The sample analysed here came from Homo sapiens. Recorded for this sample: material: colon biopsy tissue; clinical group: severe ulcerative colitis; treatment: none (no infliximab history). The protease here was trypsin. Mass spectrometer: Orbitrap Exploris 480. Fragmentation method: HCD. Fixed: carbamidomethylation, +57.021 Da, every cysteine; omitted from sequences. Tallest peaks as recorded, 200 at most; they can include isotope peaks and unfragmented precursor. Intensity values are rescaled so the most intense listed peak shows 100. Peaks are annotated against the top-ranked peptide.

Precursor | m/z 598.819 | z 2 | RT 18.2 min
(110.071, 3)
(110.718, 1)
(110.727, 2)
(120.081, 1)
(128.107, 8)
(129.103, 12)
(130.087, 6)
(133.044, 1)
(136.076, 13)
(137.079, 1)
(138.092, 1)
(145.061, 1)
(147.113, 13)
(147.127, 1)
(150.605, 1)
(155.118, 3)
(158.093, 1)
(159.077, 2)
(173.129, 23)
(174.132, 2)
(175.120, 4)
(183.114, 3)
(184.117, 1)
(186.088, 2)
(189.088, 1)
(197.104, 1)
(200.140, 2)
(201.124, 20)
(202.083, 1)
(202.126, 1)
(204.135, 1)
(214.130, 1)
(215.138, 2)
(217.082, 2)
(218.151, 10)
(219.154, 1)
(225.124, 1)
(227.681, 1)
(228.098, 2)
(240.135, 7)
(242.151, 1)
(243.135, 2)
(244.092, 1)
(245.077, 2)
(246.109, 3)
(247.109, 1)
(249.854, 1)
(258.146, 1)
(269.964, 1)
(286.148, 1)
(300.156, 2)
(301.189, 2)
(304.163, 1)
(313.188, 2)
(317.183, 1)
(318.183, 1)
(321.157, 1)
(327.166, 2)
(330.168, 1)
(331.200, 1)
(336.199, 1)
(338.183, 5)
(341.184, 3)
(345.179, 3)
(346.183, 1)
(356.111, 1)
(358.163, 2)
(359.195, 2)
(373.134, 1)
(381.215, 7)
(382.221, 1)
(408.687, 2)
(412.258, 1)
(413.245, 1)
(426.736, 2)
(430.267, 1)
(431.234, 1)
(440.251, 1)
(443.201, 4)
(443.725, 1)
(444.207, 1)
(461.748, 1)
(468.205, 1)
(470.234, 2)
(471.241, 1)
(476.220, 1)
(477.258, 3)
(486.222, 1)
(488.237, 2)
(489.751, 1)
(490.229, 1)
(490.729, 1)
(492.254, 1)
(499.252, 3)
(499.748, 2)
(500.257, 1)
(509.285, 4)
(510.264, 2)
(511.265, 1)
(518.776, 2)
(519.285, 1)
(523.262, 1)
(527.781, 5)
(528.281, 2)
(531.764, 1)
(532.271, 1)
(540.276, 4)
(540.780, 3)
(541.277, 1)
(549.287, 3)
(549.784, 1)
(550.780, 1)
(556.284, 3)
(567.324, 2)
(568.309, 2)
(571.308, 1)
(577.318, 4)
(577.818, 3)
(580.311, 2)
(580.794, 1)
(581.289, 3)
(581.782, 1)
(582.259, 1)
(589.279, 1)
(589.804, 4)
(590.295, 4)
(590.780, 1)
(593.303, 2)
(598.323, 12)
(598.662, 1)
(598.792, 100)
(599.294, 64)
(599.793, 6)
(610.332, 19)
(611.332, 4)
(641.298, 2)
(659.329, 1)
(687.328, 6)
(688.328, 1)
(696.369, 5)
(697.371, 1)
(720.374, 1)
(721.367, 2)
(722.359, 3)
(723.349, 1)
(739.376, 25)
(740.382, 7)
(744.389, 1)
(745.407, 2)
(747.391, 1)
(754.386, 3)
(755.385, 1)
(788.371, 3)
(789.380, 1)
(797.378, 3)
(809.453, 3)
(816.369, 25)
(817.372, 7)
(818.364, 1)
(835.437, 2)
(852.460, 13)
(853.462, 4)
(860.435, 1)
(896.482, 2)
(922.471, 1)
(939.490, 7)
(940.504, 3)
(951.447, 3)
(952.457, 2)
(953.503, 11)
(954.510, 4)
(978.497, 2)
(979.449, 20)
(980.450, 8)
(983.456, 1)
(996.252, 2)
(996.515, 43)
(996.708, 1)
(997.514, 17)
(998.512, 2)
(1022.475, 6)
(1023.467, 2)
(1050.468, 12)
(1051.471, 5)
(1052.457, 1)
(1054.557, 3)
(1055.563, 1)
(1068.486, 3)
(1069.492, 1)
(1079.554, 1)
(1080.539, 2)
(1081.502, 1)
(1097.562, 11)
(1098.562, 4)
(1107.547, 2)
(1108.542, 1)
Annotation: 136.08 -> immonium Y, 137.08 -> immonium Y M+1, 145.06 -> int. GS, 158.09 -> y1-NH3, 159.08 -> int. TG, 173.13 -> a2, 174.13 -> a2 M+1, 175.12 -> y1, 183.11 -> b2-H2O, 184.12 -> b2-H2O M+1, 201.12 -> b2, 202.13 -> b2 M+1, 215.14 -> int. LE-CO, 225.12 -> int. LE-H2O, 228.10 -> int. TGS-H2O, 240.14 -> b3-H2O, 243.14 -> int. LE, 246.11 -> int. TGS, 258.15 -> b3, 317.18 -> a4, 321.16 -> y2-NH3, 327.17 -> b4-H2O, 330.17 -> int. SLE, 338.18 -> y2, 345.18 -> b4, 346.18 -> b4 M+1, 359.20 -> int. TGSL, 426.74 -> y6²⁺, 440.25 -> b5-H2O, 489.75 -> y8-H2O²⁺, 492.25 -> y3-NH3, 509.29 -> y3, 540.28 -> y9-H2O²⁺, 540.78 -> y9-H2O²⁺ M+1, 541.28 -> y9-H2O²⁺ M+2, 549.29 -> y9²⁺, 593.30 -> y4-NH3, 610.33 -> y4, 611.33 -> y4 M+1, 721.37 -> y5-H2O, 739.38 -> y5, 740.38 -> y5 M+1, 835.44 -> y6-NH3, 852.46 -> y6, 853.46 -> y6 M+1, 922.47 -> y7-NH3, 939.49 -> y7, 978.50 -> y8-H2O, 996.52 -> y8, 997.51 -> y8 M+1, 998.51 -> y8 M+2, 1079.55 -> y9-H2O, 1080.54 -> y9-NH3, 1097.56 -> y9, 1098.56 -> y9 M+1
Proposed sequence: VTGSLETK[Carbamyl]YR [90%]
Mods: carbamylation on K8
Theoretical neutral mass: 1195.6197 Da
Explained intensity: 36%
Bonds covered: 9 of 9
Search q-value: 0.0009
Organism: Homo sapiens
Neutral mass: 1195.623 Da